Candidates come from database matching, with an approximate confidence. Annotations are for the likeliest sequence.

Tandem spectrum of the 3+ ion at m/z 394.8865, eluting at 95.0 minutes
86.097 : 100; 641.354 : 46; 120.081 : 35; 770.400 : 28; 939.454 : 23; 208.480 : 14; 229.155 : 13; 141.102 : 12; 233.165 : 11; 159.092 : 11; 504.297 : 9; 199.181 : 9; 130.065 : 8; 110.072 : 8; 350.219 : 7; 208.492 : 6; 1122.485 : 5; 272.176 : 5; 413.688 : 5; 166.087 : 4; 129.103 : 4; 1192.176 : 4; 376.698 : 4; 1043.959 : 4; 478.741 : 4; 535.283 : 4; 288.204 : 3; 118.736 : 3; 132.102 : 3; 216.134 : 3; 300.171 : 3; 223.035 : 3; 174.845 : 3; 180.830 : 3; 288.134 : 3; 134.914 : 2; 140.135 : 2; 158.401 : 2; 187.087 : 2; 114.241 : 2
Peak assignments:
86.097: imm L/I
110.072: imm H
132.102: y1
159.092: imm W
199.181: a2
272.176: int(LW-CO)
288.204: y2
300.171: int(LW)
376.698: y6-H2O++
478.741: y7++
504.297: y4
535.283: y8++
641.354: y5
770.400: y6
939.454: y7-NH3
Best match: ILWEHCIRL, high, 99%
Modifications: none
Formula: C55H87N15O12S
Precursor mass error: -0.2 ppm
Intensity explained: 62%
Order not shown by the fragments: C6-I7

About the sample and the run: The sample was sourced from Homo sapiens. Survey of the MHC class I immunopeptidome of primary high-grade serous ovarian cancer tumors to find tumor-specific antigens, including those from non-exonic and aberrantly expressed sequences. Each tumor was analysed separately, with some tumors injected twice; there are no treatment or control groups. The sample: material: ovarian tumor tissue; clinical group: high-grade serous ovarian carcinoma; extract: MHC class I immunoprecipitated peptides (W6/32). The samples were not digested with a protease. MS instrument: Q Exactive HF.